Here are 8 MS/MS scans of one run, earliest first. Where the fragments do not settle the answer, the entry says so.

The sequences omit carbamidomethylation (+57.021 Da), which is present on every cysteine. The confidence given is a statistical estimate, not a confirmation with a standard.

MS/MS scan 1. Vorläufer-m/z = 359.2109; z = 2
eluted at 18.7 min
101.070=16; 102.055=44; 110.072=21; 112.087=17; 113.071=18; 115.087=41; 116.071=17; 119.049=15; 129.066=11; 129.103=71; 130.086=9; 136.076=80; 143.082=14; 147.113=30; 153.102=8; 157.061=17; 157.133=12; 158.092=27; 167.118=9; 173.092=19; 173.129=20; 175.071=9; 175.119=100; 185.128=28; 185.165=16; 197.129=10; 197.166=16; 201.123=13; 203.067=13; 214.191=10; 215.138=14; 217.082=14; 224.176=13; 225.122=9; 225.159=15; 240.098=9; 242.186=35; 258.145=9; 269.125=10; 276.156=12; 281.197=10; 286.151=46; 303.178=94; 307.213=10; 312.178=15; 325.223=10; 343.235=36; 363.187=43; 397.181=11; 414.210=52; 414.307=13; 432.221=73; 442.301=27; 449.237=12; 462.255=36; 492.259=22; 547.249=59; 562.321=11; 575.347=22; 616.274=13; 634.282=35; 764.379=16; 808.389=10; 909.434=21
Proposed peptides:
* AAIVSEK (90%)
Fragment assignments:
102.055,imm E
115.087,a(2)
129.103,y(1)-H2O
130.086,y(1)-NH3
143.082,b(2)
147.113,y(1)
258.145,y(2)-H2O
276.156,y(2)
363.187,y(3)
462.255,y(4)
575.347,y(5)
Probably mixed in: KLTVSDEQR [z=3] - y(1) 175.119, b(2) 242.186, y(2) 303.178, b(3) 343.235, y(3) 432.221, b(4) 442.301, y(4) 547.249, y(5) 634.282

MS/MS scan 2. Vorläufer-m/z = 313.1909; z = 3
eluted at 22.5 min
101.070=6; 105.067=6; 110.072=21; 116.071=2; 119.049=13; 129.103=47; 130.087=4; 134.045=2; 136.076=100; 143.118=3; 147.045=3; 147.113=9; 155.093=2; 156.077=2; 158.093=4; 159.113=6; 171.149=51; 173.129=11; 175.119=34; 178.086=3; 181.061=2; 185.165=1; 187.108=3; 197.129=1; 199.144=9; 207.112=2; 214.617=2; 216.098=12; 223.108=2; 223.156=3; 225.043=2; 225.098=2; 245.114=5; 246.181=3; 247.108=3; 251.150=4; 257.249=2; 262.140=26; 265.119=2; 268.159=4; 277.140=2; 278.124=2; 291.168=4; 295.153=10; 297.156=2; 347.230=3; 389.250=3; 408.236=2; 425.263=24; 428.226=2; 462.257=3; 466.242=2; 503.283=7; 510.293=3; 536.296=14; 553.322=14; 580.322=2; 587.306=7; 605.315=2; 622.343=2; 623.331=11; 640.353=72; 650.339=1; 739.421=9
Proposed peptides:
* VVVSQIHR (99%)
Fragment assignments:
101.070,imm Q
110.072,imm H
158.093,y(1)-NH3
159.113,VS-CO internal
171.149,a(2)
175.119,y(1)
187.108,VS internal
199.144,b(2)
216.098,SQ internal
223.156,IH-CO internal
251.150,IH internal
295.153,y(2)-NH3
408.236,y(3)-NH3
425.263,y(3)
466.242,SQIH internal
536.296,y(4)-NH3
553.322,y(4)
622.343,y(5)-H2O
623.331,y(5)-NH3
640.353,y(5)
739.421,y(6)

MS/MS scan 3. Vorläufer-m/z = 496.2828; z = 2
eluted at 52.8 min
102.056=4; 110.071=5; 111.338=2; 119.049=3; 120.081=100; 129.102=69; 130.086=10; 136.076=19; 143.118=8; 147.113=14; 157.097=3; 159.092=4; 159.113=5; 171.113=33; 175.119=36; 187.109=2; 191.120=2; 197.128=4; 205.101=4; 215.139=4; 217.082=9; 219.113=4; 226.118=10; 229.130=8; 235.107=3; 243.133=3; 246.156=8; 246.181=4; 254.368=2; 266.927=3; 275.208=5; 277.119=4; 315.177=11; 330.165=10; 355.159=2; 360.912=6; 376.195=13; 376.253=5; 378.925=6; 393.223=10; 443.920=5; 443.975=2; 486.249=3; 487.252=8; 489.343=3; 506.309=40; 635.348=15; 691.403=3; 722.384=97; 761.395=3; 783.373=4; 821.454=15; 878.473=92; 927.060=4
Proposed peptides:
* IGVSEIFAR (99%)
Fragment assignments:
102.056,imm E
120.081,imm F
129.102,GV-CO internal
143.118,a(2)
157.097,GV internal
159.113,VS-CO internal
171.113,b(2)
175.119,y(1)
187.109,VS internal
191.120,FA-CO internal
215.139,EI-CO internal
217.082,SE internal
219.113,FA internal
229.130,y(2)-NH3
243.133,EI internal
246.156,y(2)
330.165,SEI internal
376.195,y(3)-NH3
393.223,y(3)
486.249,b(5)
506.309,y(4)
635.348,y(5)
722.384,y(6)
821.454,y(7)
878.473,y(8)

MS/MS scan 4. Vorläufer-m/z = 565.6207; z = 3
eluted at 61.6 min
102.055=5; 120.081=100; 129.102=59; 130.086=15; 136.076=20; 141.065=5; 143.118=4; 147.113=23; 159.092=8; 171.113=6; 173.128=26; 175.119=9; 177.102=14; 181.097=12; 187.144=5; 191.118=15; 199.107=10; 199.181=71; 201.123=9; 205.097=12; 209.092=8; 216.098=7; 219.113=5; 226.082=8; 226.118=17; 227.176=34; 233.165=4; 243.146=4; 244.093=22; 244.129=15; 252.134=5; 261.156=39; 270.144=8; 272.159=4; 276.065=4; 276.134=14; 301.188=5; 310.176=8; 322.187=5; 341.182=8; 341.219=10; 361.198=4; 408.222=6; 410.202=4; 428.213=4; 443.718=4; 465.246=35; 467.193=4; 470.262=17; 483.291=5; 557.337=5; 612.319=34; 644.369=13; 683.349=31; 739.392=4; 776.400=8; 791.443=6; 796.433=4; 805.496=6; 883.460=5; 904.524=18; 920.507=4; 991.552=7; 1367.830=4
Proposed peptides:
* ISECDVADKLLEFR (99%)
Fragment assignments:
102.055,imm E
120.081,imm F
173.128,a(2)
175.119,y(1)
201.123,b(2)
226.118,y(3)++
322.187,y(2)
683.349,y(11)++
805.496,y(6)
920.507,y(7)
991.552,y(8)
Probably mixed in: IINEPTAASLAFGFNK [z=3] - y(1) 147.113, b(2) 227.176, y(2) 261.156, b(3) 341.219, y(3) 408.222, y(4) 465.246, b(4) 470.262, y(7) 796.433, y(8) 883.460

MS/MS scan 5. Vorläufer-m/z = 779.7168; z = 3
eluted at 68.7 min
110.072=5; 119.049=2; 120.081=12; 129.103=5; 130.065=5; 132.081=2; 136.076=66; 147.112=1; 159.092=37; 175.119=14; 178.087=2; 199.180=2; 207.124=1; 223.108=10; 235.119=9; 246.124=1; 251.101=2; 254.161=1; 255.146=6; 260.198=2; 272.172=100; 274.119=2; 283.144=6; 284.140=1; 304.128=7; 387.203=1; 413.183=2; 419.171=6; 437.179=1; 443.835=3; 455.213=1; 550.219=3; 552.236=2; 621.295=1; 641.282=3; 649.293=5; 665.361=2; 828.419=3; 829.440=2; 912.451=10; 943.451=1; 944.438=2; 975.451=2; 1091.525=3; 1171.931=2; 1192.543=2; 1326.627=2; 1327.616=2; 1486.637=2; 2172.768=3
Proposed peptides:
* YSWILNPHEEGVPWELDPR (90%)
Fragment assignments:
110.072,imm H
136.076,imm Y
159.092,imm W
175.119,y(1)
207.124,PH-CO internal
223.108,a(2)
235.119,PH internal
246.124,SW-CO internal
251.101,b(2)
254.161,y(2)-H2O
255.146,y(2)-NH3
272.172,y(2)
274.119,SW internal
284.140,PW internal
387.203,y(3)
413.183,PWE internal
419.171,b(3)-H2O
437.179,b(3)
455.213,ELDP internal
649.293,PHEEGV internal
912.451,y(7)
1326.627,b(11)

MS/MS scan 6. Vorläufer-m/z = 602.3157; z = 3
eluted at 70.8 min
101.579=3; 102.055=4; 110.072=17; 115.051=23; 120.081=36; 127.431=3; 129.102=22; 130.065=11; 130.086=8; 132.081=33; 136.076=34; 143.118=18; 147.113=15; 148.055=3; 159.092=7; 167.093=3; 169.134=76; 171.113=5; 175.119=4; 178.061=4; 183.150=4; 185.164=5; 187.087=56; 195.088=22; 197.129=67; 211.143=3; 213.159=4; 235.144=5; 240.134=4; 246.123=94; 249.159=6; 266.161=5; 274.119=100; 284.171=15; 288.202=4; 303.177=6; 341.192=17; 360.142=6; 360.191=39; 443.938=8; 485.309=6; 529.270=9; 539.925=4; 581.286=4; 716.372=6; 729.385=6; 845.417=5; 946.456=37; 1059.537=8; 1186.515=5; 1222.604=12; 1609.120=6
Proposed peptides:
* SWIPVYITEEFVGHK (99%)
Fragment assignments:
102.055,imm E
110.072,imm H
120.081,imm F
129.102,y(1)-H2O
130.086,y(1)-NH3
136.076,imm Y
147.113,y(1)
159.092,imm W
167.093,GH-CO internal
169.134,PV-CO internal
183.150,IP-CO internal
195.088,GH internal
197.129,PV internal
211.143,IP internal
246.123,a(2)
266.161,y(2)-H2O
274.119,b(2)
284.171,y(2)
341.192,y(3)
360.142,TEE internal
360.191,PVY internal
716.372,y(6)
845.417,y(7)
946.456,y(8)
1059.537,y(9)
1222.604,y(10)

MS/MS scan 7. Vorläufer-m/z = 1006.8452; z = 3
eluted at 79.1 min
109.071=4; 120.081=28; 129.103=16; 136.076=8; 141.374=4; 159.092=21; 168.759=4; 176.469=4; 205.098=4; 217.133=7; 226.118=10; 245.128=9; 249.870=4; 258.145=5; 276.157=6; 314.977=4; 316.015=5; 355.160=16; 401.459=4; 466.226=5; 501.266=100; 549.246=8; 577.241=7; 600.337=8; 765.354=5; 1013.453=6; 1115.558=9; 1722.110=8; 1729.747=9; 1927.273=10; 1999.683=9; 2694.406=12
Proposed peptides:
* FGADWIKPGNFVGNGPFVLESWVPQEK (60%)
Fragment assignments:
120.081,imm F
129.103,y(1)-H2O
159.092,imm W
205.098,b(2)
217.133,PF-CO internal
226.118,PQ internal
245.128,PF internal
258.145,y(2)-H2O
276.157,y(2)
355.160,PQE internal
501.266,y(4)
549.246,a(5)
577.241,b(5)
600.337,y(5)
1115.558,y(9)

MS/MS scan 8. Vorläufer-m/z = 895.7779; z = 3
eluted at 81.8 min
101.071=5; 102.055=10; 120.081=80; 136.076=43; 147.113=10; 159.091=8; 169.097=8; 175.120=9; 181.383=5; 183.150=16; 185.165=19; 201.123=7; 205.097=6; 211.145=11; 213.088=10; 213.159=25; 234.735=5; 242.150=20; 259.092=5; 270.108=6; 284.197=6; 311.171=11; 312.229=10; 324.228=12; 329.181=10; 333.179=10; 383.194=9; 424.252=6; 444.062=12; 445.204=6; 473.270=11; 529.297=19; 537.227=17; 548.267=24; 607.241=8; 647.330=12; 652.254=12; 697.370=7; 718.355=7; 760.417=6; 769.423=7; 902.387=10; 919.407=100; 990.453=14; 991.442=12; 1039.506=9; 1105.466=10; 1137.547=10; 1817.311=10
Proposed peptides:
* VIVAM[+15.9949]GSITETAEETVDYLVSQGEK (90%)
Fragment assignments:
101.071,imm Q
102.055,imm E
136.076,imm Y
147.113,y(1)
185.165,a(2)
213.159,b(2)
284.197,IVA internal
312.229,b(3)
333.179,y(3)
548.267,y(5)
647.330,y(6)
760.417,y(7)
769.423,b(8)-H2O

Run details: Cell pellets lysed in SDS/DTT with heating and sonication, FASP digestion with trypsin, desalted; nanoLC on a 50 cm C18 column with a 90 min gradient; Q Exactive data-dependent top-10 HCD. Sample details: material: cell pellet. The digestion used trypsin. The experiment used Q Exactive as its mass spectrometer.